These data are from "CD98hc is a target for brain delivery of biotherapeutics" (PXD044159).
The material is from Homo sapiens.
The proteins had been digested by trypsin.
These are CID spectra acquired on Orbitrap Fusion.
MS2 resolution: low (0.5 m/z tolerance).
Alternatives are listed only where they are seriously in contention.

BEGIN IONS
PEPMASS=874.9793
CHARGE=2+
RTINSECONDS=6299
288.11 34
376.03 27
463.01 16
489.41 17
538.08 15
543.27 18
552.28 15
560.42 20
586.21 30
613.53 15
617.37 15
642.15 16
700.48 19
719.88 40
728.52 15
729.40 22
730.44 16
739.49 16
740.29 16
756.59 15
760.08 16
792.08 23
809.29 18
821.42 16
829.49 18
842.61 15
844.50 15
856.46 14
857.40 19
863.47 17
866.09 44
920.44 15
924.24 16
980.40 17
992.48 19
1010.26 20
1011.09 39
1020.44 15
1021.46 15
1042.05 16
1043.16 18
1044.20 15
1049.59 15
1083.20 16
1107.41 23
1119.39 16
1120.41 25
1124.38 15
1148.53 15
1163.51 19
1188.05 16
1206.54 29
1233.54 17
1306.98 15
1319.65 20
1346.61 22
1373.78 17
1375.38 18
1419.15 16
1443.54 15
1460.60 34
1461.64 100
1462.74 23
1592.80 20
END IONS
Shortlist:
#1 LGQMIVDYENPLK(tmt): 0.99
Elemental formula: C76[13C]4H130N17[15N]O23S; Precursor error: +3.4 ppm; Intensity explained: 27%; Backbone bonds with an ion: 9 of 12; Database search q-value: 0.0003; Protein: Nck-associated protein 1 (NCKAP1, Q9Y2A7); Measured neutral mass: 1747.944 Da; Residues whose order the peaks leave open: L1-M4
Assignments:
- 376.03: y1
- 489.41: y2
- 543.27: b5
- 586.21: y3
- 642.15: b6
- 700.48: y4
- 740.29: b7-NH3
- 829.49: y5
- 866.09: p-H2O^2+
- 920.44: b8
- 992.48: y6
- 1049.59: b9
- 1107.41: y7
- 1163.51: b10
- 1206.54: y8
- 1319.65: y9
- 1373.78: b12